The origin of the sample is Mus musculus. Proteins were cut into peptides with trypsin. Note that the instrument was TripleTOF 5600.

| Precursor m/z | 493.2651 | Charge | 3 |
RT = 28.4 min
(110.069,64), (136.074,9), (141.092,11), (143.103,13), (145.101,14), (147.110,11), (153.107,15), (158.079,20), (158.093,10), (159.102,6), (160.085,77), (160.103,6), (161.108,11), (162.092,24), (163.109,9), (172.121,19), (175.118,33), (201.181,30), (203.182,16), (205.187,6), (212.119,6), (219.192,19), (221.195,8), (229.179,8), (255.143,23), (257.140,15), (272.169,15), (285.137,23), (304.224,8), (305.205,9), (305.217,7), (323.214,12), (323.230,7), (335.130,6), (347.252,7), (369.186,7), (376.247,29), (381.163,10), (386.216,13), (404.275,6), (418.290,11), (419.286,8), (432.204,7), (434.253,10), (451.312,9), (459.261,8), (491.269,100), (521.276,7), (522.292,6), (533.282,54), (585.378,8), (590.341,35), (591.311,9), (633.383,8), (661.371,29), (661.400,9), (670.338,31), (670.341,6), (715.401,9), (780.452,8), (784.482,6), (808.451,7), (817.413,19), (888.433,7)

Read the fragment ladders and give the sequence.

For precursor m/z 493.2651 and charge 3+: neutral mass 1476.773 Da.

From a start of water plus a proton (19.018), the y ions read from the C-terminal end:
y1 175.118: +156.100 = R
y2 272.169: +97.051 = P
y3 386.216: +114.047 = N
y4 533.282: +147.066 = F
y5 670.341: +137.059 = H
y6 817.413: +147.072 = F
y7 888.433: +71.020 = A
From the last y ion to the whole peptide (MH+): 589.35 = tentatively E + R, or V + W, after taking off the terminal +304.21, order unknown

b series | from N-terminus | start H+ (1.007):
b1 376.247: +375.240 = A with the terminal +304.21
b2 491.269: +115.022 = D
b3 590.341: +99.072 = V
b4 661.371: +71.030 = A
b5 808.451: +147.080 = F

matched_peptide = (itraq8)-ADVAFHFNPR; calculated_mass = 1476.778 Da.

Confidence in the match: confident, 99%
Fragment annotation: 110.069 (imm(H)) | 158.093 (y1-17) | 175.118 (y1) | 255.143 (y2-17) | 272.169 (y2) | 369.186 (y3-17) | 376.247 (b1) | 386.216 (y3) | 491.269 (b2) | 533.282 (y4) | 590.341 (b3) | 633.383 (a4) | 661.371 (b4) | 670.341 (y5) | 780.452 (a5) | 808.451 (b5) | 817.413 (y6) | 888.433 (y7)